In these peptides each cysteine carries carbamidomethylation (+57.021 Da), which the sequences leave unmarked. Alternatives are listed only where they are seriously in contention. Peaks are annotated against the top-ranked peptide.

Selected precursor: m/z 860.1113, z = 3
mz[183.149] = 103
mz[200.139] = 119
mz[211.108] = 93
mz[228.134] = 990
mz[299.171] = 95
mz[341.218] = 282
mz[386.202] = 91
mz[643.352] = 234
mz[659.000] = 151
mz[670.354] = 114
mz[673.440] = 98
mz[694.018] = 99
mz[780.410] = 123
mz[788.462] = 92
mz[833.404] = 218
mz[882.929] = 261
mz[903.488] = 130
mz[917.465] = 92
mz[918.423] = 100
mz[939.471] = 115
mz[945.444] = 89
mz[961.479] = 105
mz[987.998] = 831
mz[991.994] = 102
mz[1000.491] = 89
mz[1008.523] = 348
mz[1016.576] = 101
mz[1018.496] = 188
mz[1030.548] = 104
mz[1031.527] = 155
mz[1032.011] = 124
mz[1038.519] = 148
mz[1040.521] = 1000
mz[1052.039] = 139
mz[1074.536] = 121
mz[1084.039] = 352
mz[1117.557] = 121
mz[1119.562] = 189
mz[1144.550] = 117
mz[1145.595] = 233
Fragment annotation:
- 200.139: a2
- 211.108: b2-NH3
- 228.134: b2
- 299.171: NIA internal
- 341.218: b3
- 386.202: NIAS internal
- 673.440: y5
- 788.462: y6
- 903.488: y7
- 991.994: y17++
- 1008.523: y18-CH4SO++
- 1016.576: y8
- 1032.011: y18-NH3++
- 1040.521: y18++
- 1052.039: y19-CH4SO++
- 1084.039: y19++
- 1119.562: y20++
Rank 1: LNIASPGTGSQM[Oxidation]FIEIDDEKKLR 0.90
Theoretical neutral mass: 2577.3109 Da; Precursor mass error: +0.5 ppm; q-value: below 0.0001; From protein: 40S ribosomal protein S6 (Esi_0861_0003, D7G827); Location: 3-25; Observed mass: 2577.312 Da; Stretches of unproven order: L1-N2, G7-E15, E19-R23

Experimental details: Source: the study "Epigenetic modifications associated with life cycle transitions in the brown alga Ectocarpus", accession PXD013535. Derived from Ectocarpus siliculosus. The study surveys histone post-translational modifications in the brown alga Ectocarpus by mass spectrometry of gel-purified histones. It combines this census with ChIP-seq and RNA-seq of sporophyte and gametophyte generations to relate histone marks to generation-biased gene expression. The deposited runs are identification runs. Experimental condition: strain: Ec32; material: histones from isolated nuclei; extract: acid-extracted histones, SDS-PAGE gel band, protease digest. Digestion of the proteins employed trypsin. Mass spectrometer Q Exactive HF-X, fragmentation HCD.